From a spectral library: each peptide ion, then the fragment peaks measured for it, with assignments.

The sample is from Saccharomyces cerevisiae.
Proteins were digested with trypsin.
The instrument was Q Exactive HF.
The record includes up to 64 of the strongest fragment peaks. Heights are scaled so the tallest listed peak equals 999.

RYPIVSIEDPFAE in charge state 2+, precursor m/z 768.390
116.071 61;
120.081 260 (immonium F);
129.102 72;
132.077 22;
136.076 101 (immonium Y);
147.113 21;
148.060 195 (y1);
155.081 22;
169.097 62;
173.128 63 (int(SI-CO));
183.149 23 (int(PI-CO));
185.092 61;
196.060 47;
201.123 101 (int(SI));
211.144 63 (int(PI));
217.133 380 (int(PF-CO));
228.134 24;
233.165 27;
243.133 22 (int(IE));
245.128 253 (int(PF));
254.149 44;
272.171 127;
275.150 70;
282.180 42;
292.176 46 (a2);
303.145 50 (b2-NH3);
315.203 44;
316.167 98 (int(PFA));
320.171 46 (b2);
349.702 64 (b6-H2O++);
355.234 45;
360.155 76 (int(DPF));
366.165 24 (y3);
367.233 49;
385.255 21;
406.244 22 (b7-H2O++);
445.191 42 (int(SIED));
463.218 108 (y4);
502.312 112 (a4);
530.310 125 (b4);
601.380 128 (a5);
608.383 23;
629.377 227 (b5);
641.399 21;
688.416 25 (a6);
698.400 142 (b6-H2O);
716.410 172 (b6);
739.483 25;
740.482 68;
801.495 109 (a7);
829.494 81 (b7);
852.565 44;
853.571 98;
930.539 138 (a8);
958.534 249 (b8);
975.558 52;
1001.578 133;
1009.656 63;
1055.546 100 (b9-H2O);
1056.543 145 (b9-NH3);
1073.561 999 (b9);
1105.711 92;
1106.711 293;
1289.684 52
Estimated confidence: 99%

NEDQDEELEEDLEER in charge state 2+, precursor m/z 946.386
136.076 95;
143.118 66;
157.134 151;
158.092 240 (y1-NH3);
171.113 194;
175.119 999 (y1);
181.061 99;
185.128 252;
198.087 102;
199.071 224;
209.055 95;
214.565 246;
216.098 376 (a2);
226.082 567 (b2-H2O);
229.118 74 (int(DL));
232.140 78;
241.082 70 (int(EE-H2O));
243.109 203;
244.093 855 (b2);
252.098 72;
259.094 80 (int(EE));
270.180 94;
280.165 295;
288.191 99;
298.176 347;
304.161 571 (y2);
314.147 97;
324.082 169;
331.209 71;
338.097 90;
342.093 185 (b3-NH3);
355.125 81 (int(EDQ-H2O));
356.108 201;
359.119 355 (b3);
373.135 73 (int(EDQ));
397.244 299;
433.203 365 (y3);
441.199 171;
470.151 93 (b4-NH3);
485.260 64;
546.288 977 (y4);
582.169 63;
598.344 206;
611.351 100;
612.354 242;
616.354 68;
628.375 90;
629.380 210;
661.313 471 (y5);
715.420 110;
759.421 254;
772.344 65 (y6-H2O);
790.357 503 (y6);
901.389 197 (y7-H2O);
919.400 752 (y7);
928.546 682;
1032.484 762 (y8);
1143.518 180 (y9-H2O);
1161.524 565 (y9);
1272.559 190 (y10-H2O);
1290.573 424 (y10);
1405.603 400 (y11);
1516.629 162 (y12-NH3);
1648.695 70 (y13)
Estimated confidence: 99%

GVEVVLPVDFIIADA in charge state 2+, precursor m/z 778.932
120.081 188 (immonium F);
129.102 626 (a2);
141.066 68;
147.404 34;
151.297 33;
155.070 172;
157.097 754 (b2);
169.133 266;
183.113 144;
187.071 293 (y2-H2O);
197.128 155;
201.123 65;
205.082 206 (y2);
211.144 88;
225.160 68;
229.118 210;
235.108 45;
261.159 62;
263.103 235;
269.099 40;
270.181 77;
276.120 48 (y3);
286.140 778 (b3);
312.155 999 (int(PVD));
328.186 69 (int(VEV));
340.186 160;
357.215 128 (a4);
376.187 225 (int(DFI));
382.236 39;
385.208 466 (b4);
399.223 142;
425.239 48 (int(LPVD));
431.228 387;
453.271 79;
456.281 53 (a5);
459.224 780 (int(PVDF));
470.298 51;
484.278 131 (b5);
489.268 50 (int(DFII));
498.294 69;
526.304 48;
544.313 330;
572.309 350 (int(PVDFI));
597.359 61 (b6);
648.421 35;
657.399 77;
685.391 145 (int(PVDFII));
686.394 146;
789.823 48;
1052.042 45;
1221.120 42
Estimated confidence: 99%

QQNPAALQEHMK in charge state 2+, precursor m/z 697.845
101.071 199 (a1);
107.399 98;
110.072 999 (immonium H);
120.784 92;
128.082 211;
129.102 602 (y1-H2O);
141.066 185;
146.092 391;
162.686 104;
167.082 116;
169.097 236;
175.118 180;
182.336 123;
184.108 150;
188.417 102;
195.076 107;
197.128 990;
200.148 131;
212.103 202;
213.984 461;
218.176 100;
222.087 422;
226.117 123;
235.144 118;
239.114 246 (b2-H2O);
240.098 645 (b2-NH3);
247.107 123;
257.124 146 (b2);
267.108 150;
269.107 184;
298.747 103;
302.806 107;
325.160 103;
332.196 435;
353.157 170 (b3-H2O);
354.140 500 (b3-NH3);
360.191 221;
377.181 125;
378.184 188;
394.931 112;
415.212 583 (y3);
478.226 141;
481.270 118;
544.254 113 (y4);
579.294 120;
591.312 142;
592.313 247;
604.333 117;
610.322 152 (int(PAALQE));
672.313 190 (y5);
718.290 103;
747.379 139;
792.851 103;
797.500 122;
856.433 220 (y7);
908.569 139;
927.469 123 (y8);
962.475 218 (b9-H2O);
987.477 137;
1011.460 122;
1024.524 219 (y9);
1080.847 130;
1158.492 114;
1424.701 129
Estimated confidence: 99%

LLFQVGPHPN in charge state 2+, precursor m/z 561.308
84.045 63 (immonium Q-NH3);
86.097 999 (immonium L/I);
101.071 84 (immonium Q);
102.055 108;
110.072 115 (immonium H);
115.087 39;
120.081 879 (immonium F);
129.102 51;
136.076 82;
140.070 58;
147.113 41;
158.092 77;
165.102 129;
173.128 36;
175.119 142;
183.149 66;
185.165 110;
195.076 78;
199.180 415 (a2);
202.127 30;
203.102 46;
207.124 59 (int(PH-CO));
211.144 64;
213.087 124 (y2-NH3);
219.149 406;
227.175 195 (b2);
230.113 229 (y2);
233.164 70;
235.119 126 (int(PH));
246.127 28;
247.144 262;
259.108 43;
274.130 80;
276.134 164 (int(FQ));
288.203 28;
292.140 158 (int(GPH));
302.098 41;
303.177 227;
326.171 28;
349.161 30 (y3-H2O);
362.101 27;
363.214 78;
367.172 47 (y3);
391.209 93 (int(VGPH));
418.204 124;
423.224 28;
436.274 27;
464.224 36 (y4);
474.243 77;
502.240 58;
521.246 141 (y5);
533.230 71;
548.357 52;
549.359 80;
603.290 31 (y6-NH3);
620.314 155 (y6);
638.339 38;
664.271 167;
731.345 71 (y7-NH3);
760.433 33;
761.437 83;
763.339 183;
876.424 109;
895.440 58 (y8)
Estimated confidence: 99%